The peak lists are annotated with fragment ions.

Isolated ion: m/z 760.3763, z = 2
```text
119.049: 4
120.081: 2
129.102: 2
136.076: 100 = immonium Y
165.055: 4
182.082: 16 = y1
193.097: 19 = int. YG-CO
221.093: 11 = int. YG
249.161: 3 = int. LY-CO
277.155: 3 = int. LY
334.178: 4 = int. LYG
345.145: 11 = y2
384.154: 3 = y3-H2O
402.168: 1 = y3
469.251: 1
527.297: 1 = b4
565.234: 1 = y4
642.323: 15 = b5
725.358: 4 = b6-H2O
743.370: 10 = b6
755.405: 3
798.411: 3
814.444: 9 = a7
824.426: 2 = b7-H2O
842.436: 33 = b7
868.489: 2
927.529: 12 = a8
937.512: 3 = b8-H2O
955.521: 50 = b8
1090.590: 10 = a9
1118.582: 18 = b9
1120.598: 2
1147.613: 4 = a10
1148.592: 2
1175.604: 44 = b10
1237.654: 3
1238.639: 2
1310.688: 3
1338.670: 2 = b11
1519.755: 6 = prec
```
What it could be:
1) RQIEDTVLYGYY, 99%
Explained intensity: 92%; Bond coverage: 8 of 11; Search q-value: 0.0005; Taxon: Homo sapiens

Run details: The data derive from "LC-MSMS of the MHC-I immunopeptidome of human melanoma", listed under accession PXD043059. Taxonomy: Homo sapiens. Experimental condition: extract: MHC class I immunoprecipitated peptides. The workflow contained no protease digestion step. MS used: orbitrap.